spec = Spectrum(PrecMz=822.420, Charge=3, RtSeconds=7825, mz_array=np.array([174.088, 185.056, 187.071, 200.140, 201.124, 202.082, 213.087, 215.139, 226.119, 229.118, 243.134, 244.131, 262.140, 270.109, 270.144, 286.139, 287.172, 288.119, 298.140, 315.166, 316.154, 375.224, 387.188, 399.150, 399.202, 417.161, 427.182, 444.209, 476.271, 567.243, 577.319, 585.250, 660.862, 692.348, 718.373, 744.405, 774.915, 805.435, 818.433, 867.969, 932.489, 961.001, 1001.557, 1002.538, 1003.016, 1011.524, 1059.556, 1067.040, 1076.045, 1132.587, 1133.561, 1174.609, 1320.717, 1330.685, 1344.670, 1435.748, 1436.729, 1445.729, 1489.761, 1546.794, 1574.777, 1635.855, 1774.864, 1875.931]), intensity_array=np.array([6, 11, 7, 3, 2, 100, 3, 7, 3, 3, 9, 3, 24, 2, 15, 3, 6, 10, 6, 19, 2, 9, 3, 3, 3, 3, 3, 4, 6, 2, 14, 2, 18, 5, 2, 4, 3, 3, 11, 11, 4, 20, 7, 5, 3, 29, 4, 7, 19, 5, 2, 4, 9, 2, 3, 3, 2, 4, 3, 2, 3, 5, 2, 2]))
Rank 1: SNIETGEVSLDYRPVIDTTLDK (0.99)
Modifications: none
Molecular formula: C106H173N27O40
Matched intensity: 85%
Bond coverage: 17 of 21
Protein's organism: Caenorhabditis elegans
Measured neutral mass: 2464.238 Da
Fragment assignments:
a2 174.09
b2-17 185.06
internal-GE 187.07
internal-SL 201.12
b2 202.08
internal-TL 215.14
internal-EV 229.12
internal-IE 243.13
y2-18 244.13
y2 262.14
internal-ETG-18 270.11
internal-GEV 286.14
a3 287.17
internal-ETG 288.12
b3-17 298.14
b3 315.17
y3 375.22
internal-TGEV 387.19
internal-ETGE 417.16
b4-17 427.18
b4 444.21
y4 476.27
y5 577.32
b6-17 585.25
y11^2 660.86
y6 692.35
y12^2 718.37
y13^2 774.92
y7 805.44
y14^2 818.43
y15^2 867.97
y16^2 932.49
y17^2 961.00
y9 1001.56
y18-17^2 1003.02
y18^2 1011.52
y19-18^2 1067.04
y19^2 1076.05
y20^2 1132.59
y11 1320.72
y12 1435.75
y14 1635.86

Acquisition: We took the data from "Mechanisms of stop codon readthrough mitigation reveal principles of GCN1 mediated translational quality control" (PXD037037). Organisms in this study: Caenorhabditis elegans and Homo sapiens. The digesting enzyme was trypsin. For these measurements the instrument was Q Exactive HF and fragmentation was done by HCD.